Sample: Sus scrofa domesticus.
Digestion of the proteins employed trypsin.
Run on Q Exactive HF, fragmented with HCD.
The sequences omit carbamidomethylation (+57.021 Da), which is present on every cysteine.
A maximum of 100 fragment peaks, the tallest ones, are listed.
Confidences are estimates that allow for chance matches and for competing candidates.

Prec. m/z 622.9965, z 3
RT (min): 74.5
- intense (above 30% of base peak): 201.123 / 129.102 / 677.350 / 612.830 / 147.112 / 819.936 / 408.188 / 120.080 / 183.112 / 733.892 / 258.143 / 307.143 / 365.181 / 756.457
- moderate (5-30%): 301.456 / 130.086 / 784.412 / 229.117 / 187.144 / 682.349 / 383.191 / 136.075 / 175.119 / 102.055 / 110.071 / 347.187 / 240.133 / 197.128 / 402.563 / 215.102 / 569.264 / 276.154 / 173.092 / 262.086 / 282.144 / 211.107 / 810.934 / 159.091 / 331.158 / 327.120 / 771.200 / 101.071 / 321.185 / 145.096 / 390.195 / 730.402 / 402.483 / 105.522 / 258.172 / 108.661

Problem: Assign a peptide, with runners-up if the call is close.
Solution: EVATLEGERPLPVEAEK, 0.99

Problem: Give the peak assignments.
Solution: y1 = 147.112 | y2 = 276.154 | y3 = 347.187 | y11++ = 612.830 | y12++ = 677.350 | y13++ = 733.892 | y14++ = 784.412 | y15++ = 819.936 | b2 = 229.117 | y1-H2O = 129.102 | y1-NH3 = 130.086 | y2-H2O = 258.143 | y15-H2O++ = 810.934 | b2-H2O = 211.107 | b3-H2O = 282.144 | b4-H2O = 383.191 | a1 = 102.055 | a2 = 201.123 | int(AT-CO) = 145.096 | int(AT) = 173.092 | int(PV) = 197.128

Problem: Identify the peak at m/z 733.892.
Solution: At m/z 733.892: y13++, corresponding to the last 13 residues (LEGERPLPVEAEK), charge 2+.